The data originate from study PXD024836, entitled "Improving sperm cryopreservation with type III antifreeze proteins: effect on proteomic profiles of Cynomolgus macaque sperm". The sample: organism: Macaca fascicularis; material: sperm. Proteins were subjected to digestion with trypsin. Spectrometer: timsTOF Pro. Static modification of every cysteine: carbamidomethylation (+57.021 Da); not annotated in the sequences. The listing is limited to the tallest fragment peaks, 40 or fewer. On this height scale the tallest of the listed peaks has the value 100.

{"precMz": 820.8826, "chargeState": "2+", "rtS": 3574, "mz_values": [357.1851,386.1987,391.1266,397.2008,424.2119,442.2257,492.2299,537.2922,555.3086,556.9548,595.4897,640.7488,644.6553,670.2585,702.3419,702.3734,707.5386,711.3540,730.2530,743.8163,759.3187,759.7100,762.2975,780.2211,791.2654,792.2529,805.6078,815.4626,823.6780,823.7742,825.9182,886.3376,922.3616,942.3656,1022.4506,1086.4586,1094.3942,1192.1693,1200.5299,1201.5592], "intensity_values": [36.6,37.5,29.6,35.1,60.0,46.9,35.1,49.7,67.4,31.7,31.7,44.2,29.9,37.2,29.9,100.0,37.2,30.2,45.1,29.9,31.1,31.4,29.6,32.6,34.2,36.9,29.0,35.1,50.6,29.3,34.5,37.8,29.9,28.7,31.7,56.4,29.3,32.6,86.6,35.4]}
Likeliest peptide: PGSSILFLCDM[Oxidation]QEK - 0.70; else another sequence or form - 0.30
Peaks accounted for:
- 386.1987: y3-H2O
- 391.1266: internal DM[Oxidation]Q
- 424.2119: b5-H2O
- 442.2257: b5
- 537.2922: b6-H2O
- 555.3086: b6
- 702.3734: b7
- 762.2975: y6-CH4SO
- 815.4626: b8
- 922.3616: y7-NH3
- 1022.4506: y8-CH4SO
- 1086.4586: y8